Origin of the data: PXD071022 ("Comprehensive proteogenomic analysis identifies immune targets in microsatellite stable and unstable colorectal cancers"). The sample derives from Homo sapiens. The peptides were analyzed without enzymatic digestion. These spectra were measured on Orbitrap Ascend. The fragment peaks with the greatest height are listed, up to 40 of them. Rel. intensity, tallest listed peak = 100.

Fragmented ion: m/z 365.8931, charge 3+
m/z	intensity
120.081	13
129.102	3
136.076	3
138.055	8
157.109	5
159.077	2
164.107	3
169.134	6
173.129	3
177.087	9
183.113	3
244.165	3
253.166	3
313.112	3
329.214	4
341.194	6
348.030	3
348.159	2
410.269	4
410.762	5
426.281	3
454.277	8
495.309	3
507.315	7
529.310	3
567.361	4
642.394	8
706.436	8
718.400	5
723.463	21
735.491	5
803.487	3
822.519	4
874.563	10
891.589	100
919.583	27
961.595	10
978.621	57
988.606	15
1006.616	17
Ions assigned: y2 177.087 | y5 529.310 | y6 642.394 | b3 341.194 | b4 454.277 | b5 567.361 | b6 723.463 | b7++ 410.762 | b8 919.583 | b9 1006.616 | y2-H2O 159.077 | b6-NH3 706.436 | b7-NH3 803.487 | b9-H2O 988.606 | a4 426.281 | a8 891.589 | a9 978.621
Proposed sequence: RPSLLRPVSA
Assignment confidence: 99%
Mods: none | Elemental formula: C48H86N16O13 | Share of listed intensity explained: 73% | Cleavages seen: 7 of 9 | Source protein: Paired amphipathic helix protein Sin3b (SIN3B, O75182) | Location: 271-280 | Protein's organism: Homo sapiens | Measured neutral mass: 1094.657 Da